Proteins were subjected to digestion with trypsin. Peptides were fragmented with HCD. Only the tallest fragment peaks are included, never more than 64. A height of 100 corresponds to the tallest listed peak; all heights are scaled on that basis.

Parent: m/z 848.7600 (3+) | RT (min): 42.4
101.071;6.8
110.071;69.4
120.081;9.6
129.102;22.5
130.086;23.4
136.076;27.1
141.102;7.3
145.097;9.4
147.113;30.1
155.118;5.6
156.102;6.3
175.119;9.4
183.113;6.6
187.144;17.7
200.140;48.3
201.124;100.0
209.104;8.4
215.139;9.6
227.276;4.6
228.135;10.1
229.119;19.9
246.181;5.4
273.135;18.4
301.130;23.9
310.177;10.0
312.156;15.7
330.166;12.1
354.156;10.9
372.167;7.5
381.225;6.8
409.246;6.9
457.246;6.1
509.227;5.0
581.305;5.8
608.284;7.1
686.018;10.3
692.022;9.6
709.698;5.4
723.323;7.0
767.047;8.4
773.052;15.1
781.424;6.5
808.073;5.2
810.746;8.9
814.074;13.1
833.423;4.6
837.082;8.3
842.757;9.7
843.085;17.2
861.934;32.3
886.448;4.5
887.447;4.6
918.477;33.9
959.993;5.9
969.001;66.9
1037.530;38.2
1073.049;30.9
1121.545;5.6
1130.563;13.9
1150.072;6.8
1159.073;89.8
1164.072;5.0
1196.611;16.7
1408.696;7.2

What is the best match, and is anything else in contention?
#1 NIGDAHTIGTRPDNGMLSLGVSYR, almost certain

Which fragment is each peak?
110.071 -> H immonium; 136.076 -> Y immonium; 175.119 -> y1; 183.113 -> internal-LS-H2O; 187.144 -> internal-TI-CO; 200.140 -> a2; 201.124 -> internal-LS; 209.104 -> internal-AH; 215.139 -> internal-TI; 228.135 -> b2; 581.305 -> y5; 608.284 -> b6; 773.052 -> y22³⁺; 781.424 -> y7; 810.746 -> y23³⁺; 833.423 -> y15²⁺; 842.757 -> p-H2O³⁺; 843.085 -> p-NH3³⁺; 861.934 -> y16²⁺; 918.477 -> y17²⁺; 959.993 -> y18-H2O²⁺; 969.001 -> y18²⁺; 1037.530 -> y19²⁺; 1073.049 -> y20²⁺; 1130.563 -> y21²⁺; 1150.072 -> y22-H2O²⁺; 1159.073 -> y22²⁺; 1196.611 -> y11; 1408.696 -> y13